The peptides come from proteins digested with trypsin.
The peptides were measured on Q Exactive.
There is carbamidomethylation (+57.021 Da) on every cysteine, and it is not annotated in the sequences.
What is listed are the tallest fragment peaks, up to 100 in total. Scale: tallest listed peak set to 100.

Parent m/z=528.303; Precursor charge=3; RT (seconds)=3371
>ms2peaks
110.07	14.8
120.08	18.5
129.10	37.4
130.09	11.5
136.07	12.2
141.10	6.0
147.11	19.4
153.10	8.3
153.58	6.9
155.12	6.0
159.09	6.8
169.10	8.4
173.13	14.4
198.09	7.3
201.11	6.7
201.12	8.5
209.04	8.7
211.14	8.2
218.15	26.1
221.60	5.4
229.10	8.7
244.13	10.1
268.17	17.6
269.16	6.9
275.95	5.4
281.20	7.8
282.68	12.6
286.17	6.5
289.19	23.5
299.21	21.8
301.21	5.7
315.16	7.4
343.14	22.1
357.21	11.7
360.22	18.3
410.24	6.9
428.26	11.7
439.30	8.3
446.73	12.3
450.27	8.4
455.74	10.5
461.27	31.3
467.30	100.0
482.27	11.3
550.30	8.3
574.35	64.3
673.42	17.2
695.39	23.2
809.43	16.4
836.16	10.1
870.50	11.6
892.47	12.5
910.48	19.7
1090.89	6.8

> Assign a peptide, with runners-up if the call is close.
KGLPAPMNTVLTAAAK
P(correct): 0.99

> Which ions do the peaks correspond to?
m/z 129.10: y(1)-H2O
m/z 130.09: y(1)-NH3
m/z 141.10: b(3)-H2O^2
m/z 147.11: y(1)
m/z 169.10: b(2)-NH3
m/z 201.11: PM-CO internal
m/z 201.12: y(2)-NH3
m/z 211.14: LP internal
m/z 218.15: y(2)
m/z 229.10: PM internal
m/z 244.13: TAA internal
m/z 268.17: GLP internal
m/z 281.20: b(3)-H2O
m/z 282.68: b(6)^2
m/z 289.19: y(3)
m/z 299.21: b(3)
m/z 315.16: NTV internal
m/z 343.14: PMN internal
m/z 357.21: LTAA internal
m/z 360.22: y(4)
m/z 439.30: a(5)
m/z 446.73: b(9)-H2O^2
m/z 450.27: b(5)-NH3
m/z 455.74: b(9)^2
m/z 461.27: y(5)
m/z 467.30: b(5)
m/z 574.35: y(6)
m/z 673.42: y(7)
m/z 695.39: b(7)
m/z 809.43: b(8)
m/z 870.50: y(9)-H2O
m/z 892.47: b(9)-H2O
m/z 910.48: b(9)

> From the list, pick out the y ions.
y1, y2, y3, y4, y5, y6 and y7.